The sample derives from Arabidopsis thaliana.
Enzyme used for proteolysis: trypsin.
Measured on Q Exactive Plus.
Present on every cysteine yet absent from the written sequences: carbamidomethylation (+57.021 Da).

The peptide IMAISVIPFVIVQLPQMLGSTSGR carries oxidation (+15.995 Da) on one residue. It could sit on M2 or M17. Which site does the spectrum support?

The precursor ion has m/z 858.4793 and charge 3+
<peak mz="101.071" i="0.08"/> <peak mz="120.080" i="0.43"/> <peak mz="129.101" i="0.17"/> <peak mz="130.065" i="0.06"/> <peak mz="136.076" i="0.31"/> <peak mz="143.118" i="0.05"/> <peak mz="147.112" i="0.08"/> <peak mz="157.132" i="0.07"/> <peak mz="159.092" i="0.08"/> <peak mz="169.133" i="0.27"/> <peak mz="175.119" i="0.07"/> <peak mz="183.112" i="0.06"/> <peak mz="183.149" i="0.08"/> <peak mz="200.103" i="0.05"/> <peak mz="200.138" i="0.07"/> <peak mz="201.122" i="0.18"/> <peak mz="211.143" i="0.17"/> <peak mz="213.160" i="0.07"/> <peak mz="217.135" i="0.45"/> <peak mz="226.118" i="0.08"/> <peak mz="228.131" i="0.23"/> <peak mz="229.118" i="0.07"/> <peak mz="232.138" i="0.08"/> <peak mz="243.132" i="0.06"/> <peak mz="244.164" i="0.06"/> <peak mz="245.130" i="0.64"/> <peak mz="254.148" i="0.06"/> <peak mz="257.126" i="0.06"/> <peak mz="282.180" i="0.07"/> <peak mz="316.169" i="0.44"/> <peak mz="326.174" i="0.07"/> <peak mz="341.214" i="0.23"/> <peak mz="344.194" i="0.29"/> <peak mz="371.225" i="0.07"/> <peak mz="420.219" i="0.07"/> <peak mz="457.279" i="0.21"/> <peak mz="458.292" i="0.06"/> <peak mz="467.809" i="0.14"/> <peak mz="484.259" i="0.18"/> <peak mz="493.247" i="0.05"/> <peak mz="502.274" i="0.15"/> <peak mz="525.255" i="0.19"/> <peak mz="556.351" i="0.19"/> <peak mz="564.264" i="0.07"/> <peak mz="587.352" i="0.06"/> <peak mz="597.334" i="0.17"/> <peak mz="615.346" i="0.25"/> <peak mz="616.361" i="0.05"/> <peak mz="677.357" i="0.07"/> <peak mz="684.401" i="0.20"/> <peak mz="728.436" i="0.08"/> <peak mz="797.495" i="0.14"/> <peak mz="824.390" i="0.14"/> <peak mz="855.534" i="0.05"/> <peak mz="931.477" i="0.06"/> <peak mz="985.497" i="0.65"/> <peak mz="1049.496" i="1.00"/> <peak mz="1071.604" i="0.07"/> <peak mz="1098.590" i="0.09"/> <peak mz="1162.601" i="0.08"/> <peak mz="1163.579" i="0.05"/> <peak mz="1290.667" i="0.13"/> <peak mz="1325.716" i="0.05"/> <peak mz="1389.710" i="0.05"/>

The answer is M17, corresponding to IMAISVIPFVIVQLPQM(ox)LGSTSGR. ion(s): b_2 at 245.130, b_3 at 316.169 and y_10 at 1049.496 | fits: M17 | does not fit: M2.

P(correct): 0.99
Peak labels:
- 175.119: y_1
- 232.138: y_2
- 420.219: y_4
- 564.264: y_6
- 677.357: y_7
- 824.390: y_8
- 1049.496: y_10
- 525.255: y_10++
- 1162.601: y_11
- 1290.667: y_12
- 1389.710: y_13
- 245.130: b_2
- 316.169: b_3
- 615.346: b_6
- 728.436: b_7
- 985.497: y_10-CH4SO
- 1098.590: y_11-CH4SO
- 1325.716: y_13-CH4SO
- 597.334: b_6-H2O
- 217.135: a_2
- 183.112: IS-H2O internal
- 183.149: IP-CO internal
- 200.138: VQ-CO internal
- 201.122: IS internal
- 211.143: IP internal
- 213.160: VI internal
- 226.118: PQ internal
- 228.131: VQ internal
- 341.214: IVQ internal
- 344.194: PFV internal
- 371.225: AISV internal
- 457.279: VIPF internal
- 556.351: PFVIV internal
- 684.401: PFVIVQ internal
- 101.071: Q immonium
- 120.080: F immonium